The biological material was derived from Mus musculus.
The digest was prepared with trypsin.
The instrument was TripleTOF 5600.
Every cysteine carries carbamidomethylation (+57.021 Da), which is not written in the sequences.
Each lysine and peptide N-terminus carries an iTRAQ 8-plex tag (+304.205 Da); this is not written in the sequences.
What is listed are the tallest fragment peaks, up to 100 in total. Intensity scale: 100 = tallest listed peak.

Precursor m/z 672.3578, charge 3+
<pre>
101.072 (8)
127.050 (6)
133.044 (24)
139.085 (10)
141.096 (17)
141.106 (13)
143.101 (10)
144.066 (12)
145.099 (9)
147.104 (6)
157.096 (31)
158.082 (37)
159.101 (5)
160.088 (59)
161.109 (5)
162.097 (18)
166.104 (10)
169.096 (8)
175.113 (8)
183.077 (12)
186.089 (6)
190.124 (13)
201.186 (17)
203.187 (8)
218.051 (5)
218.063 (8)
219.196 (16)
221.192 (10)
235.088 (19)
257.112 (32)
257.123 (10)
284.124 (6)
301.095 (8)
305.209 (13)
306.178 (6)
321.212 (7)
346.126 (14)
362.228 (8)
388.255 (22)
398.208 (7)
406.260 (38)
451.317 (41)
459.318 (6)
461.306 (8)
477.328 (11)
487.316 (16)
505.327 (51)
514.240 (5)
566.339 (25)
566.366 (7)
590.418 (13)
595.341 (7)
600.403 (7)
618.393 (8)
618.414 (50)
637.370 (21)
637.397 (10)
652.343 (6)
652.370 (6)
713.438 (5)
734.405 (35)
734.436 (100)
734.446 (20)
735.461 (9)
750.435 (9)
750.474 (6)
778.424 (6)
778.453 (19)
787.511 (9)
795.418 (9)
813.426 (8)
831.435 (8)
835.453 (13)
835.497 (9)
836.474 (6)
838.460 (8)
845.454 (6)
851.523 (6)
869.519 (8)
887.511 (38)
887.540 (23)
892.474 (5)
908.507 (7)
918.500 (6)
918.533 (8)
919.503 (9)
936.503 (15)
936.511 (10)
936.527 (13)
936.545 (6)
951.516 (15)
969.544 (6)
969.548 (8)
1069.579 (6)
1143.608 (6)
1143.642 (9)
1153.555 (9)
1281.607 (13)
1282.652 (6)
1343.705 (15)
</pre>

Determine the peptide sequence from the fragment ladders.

The precursor at m/z 672.3578 with charge 3+ has a neutral mass of 2014.052 Da.

y series | from C-terminus | start H2O + H+ (19.018):
y1 451.317: +432.299 = K(+304.21)
y2 566.339: +115.022 = D
y3 637.370: +71.031 = A
y4 734.436: +97.066 = P
y6 919.503: +185.067 = possibly A + N, or G + Q
Subtracting the last y ion from MH+: 1095.56 = residues not identified by this step

Reading the b ions from the N-terminus, with a proton (1.007) as the start:
b1 406.260: +405.253 = T with the terminal +304.21
b2 505.327: +99.067 = V
b3 618.414: +113.087 = L/I
b4 778.453: +160.039 = C(+57.02)
b6 936.511: +158.058 = possibly A + S, or G + T
b8 1153.555: +217.044 = possibly C(+57.02) + G
b9 1281.607: +128.052 = Q

The complement of y 919.503 lies 160.05 from b 936.511: C(+57.02)
The complement of y 919.503 lies 56.99 from b 1153.555: G

Result: TVLC<158.058>CGQPADK, incomplete where a mass is shown. Read L as L or I.

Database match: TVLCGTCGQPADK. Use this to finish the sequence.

The gap of 158.058 is GT, calculated 158.069.
The whole peptide comes to 2014.044 Da, against 2014.052 measured.

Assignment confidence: 99%
Peaks accounted for:
| m/z | ion |
|---|---|
| 101.072 | Imm-Q |
| 284.124 | internal-PAD |
| 406.260 | b1 |
| 451.317 | y1 |
| 477.328 | a2 |
| 487.316 | b2-18 |
| 505.327 | b2 |
| 566.339 | y2 |
| 590.418 | a3 |
| 600.403 | b3-18 |
| 618.414 | b3 |
| 637.370 | y3 |
| 734.436 | y4 |
| 778.453 | b4 |
| 835.453 | b5 |
| 845.454 | y5-17 |
| 918.500 | b6-18 |
| 919.503 | y6 |
| 936.511 | b6 |
| 1153.555 | b8 |
| 1281.607 | b9 |